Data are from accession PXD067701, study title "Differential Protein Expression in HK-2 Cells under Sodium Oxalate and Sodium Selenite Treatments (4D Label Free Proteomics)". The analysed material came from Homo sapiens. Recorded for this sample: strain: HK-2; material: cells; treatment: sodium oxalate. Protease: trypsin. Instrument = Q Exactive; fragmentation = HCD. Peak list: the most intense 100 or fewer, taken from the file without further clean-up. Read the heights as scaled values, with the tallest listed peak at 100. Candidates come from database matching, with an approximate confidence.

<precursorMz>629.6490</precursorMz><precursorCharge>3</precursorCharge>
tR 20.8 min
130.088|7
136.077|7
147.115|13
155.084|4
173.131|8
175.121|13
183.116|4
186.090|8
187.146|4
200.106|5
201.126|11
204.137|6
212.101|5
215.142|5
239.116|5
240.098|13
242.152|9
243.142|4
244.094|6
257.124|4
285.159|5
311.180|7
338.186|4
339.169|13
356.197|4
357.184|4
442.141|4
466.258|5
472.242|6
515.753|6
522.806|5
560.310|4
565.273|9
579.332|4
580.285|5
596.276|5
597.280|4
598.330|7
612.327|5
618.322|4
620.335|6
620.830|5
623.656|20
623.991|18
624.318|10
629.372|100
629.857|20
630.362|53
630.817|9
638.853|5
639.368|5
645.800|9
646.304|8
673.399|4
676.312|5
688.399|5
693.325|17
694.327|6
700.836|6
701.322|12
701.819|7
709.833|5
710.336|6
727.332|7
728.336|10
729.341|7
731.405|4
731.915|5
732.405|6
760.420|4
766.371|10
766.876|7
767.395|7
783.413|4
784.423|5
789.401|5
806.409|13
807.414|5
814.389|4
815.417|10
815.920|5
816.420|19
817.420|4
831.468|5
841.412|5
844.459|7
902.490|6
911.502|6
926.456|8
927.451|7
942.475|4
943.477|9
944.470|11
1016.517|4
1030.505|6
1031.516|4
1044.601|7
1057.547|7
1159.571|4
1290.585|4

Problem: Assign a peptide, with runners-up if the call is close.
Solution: QQVLQMESHIQSTSDR (99%)

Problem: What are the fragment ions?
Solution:
mz,ion
175.121,y1
239.116,b2-H2O
240.098,b2-NH3
257.124,b2
338.186,b3-H2O
339.169,b3-NH3
356.197,b3
472.242,y8(2+)
515.753,y9(2+)
565.273,y5
579.332,b5-H2O
580.285,y10(2+)
645.800,y11(2+)
646.304,y11(2+) isotope
693.325,y6
694.327,y6 isotope
701.322,y12-NH3(2+)
701.819,y12-NH3(2+) isotope
709.833,y12(2+)
710.336,y12(2+) isotope
766.371,y13(2+)
766.876,y13(2+) isotope
806.409,y7
807.414,y7 isotope
926.456,b8-H2O
943.477,y8
944.470,b8
1030.505,y9
1031.516,y9 isotope
1290.585,y11

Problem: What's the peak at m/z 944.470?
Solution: For m/z 944.470, the assignment is b8: the first 8 residues (QQVLQMES), charge 1+.

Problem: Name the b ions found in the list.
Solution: b2, b3 and b8.

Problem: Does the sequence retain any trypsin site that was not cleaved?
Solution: Zero missed sites.